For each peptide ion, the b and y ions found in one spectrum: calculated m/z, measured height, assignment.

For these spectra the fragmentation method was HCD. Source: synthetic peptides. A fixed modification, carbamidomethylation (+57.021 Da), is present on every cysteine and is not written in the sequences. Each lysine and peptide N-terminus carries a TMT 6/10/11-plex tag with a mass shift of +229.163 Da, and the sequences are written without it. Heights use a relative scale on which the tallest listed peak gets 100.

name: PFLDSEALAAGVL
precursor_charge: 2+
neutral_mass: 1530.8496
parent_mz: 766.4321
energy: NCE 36
mz: [132.102, 231.170, 474.291, 587.375, 702.402, 789.434, 918.477, 989.514, 1102.598, 1173.635, 1244.672, 1301.694]
intensity: [2, 6, 5, 4, 18, 6, 34, 100, 18, 10, 4, 6]
annotation: ["y1", "y2", "b2", "b3", "b4", "b5", "b6", "b7", "b8", "b9", "b10", "b11"]

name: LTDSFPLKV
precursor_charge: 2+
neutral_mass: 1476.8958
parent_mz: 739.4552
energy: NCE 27
mz: [343.254, 444.302, 475.344, 559.329, 646.361, 680.916, 685.481, 793.429, 832.549, 919.581, 1034.608, 1135.656]
intensity: [31, 12, 11, 100, 15, 82, 55, 40, 10, 69, 10, 29]
annotation: ["b1", "b2", "y2", "b3", "b4", "b8++", "y4", "b5", "y5", "y6", "y7", "y8"]

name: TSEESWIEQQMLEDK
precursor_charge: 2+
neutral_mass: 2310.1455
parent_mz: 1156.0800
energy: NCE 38
mz: [331.218, 376.276, 418.250, 491.303, 547.292, 620.345, 676.335, 733.429, 763.367, 864.470, 949.446, 992.528, 1062.531, 1120.587, 1191.573, 1249.630, 1319.632, 1362.714, 1447.690]
intensity: [22, 100, 13, 29, 26, 28, 47, 18, 58, 21, 43, 14, 26, 9, 26, 18, 12, 8, 12]
annotation: ["b1", "y1", "b2", "y2", "b3", "y3", "b4", "y4", "b5", "y5", "b6", "y6", "b7", "y7", "b8", "y8", "b9", "y9", "b10"]

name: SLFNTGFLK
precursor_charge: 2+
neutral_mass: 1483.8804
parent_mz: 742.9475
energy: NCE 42
mz: [317.202, 376.276, 430.286, 489.360, 577.355, 636.428, 691.398, 693.450, 792.445, 794.497, 849.467, 908.540, 996.535, 1055.609, 1109.619, 1168.693]
intensity: [100, 94, 61, 41, 37, 12, 30, 25, 11, 17, 26, 13, 13, 7, 4, 4]
annotation: ["b1", "y1", "b2", "y2", "b3", "y3", "b4", "y4", "b5", "y5", "b6", "y6", "b7", "y7", "b8", "y8"]

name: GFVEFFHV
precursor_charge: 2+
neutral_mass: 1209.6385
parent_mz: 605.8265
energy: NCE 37
mz: [255.145, 287.192, 402.214, 434.260, 533.328, 547.287, 549.282, 662.371, 809.440, 956.508]
intensity: [63, 5, 6, 17, 22, 3, 2, 100, 87, 39]
annotation: ["y2", "b1", "y3", "b2", "b3", "b7++", "y4", "b4", "b5", "b6"]

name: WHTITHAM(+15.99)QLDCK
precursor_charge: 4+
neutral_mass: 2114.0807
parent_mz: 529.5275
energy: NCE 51
mz: [268.657, 277.158, 327.682, 335.854, 376.276, 384.224, 416.250, 434.748, 503.277, 536.306, 538.796, 553.308, 612.313, 651.333, 654.356, 764.417, 767.440, 868.488]
intensity: [3, 47, 57, 8, 100, 11, 74, 16, 29, 95, 10, 62, 4, 45, 52, 5, 30, 31]
annotation: ["y2++", "b2++", "b3++", "b6+++", "y1", "b4++", "b1", "b5++", "b6++", "y2", "b7++", "b2", "b8++", "y3", "b3", "y4", "b4", "b5"]

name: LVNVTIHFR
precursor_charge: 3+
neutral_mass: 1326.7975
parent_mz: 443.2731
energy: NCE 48
mz: [175.119, 322.187, 343.254, 442.323, 459.246, 556.366, 572.330, 655.434, 673.378, 772.446]
intensity: [40, 28, 100, 61, 21, 66, 7, 6, 5, 1]
annotation: ["y1", "y2", "b1", "b2", "y3", "b3", "y4", "b4", "y5", "y6"]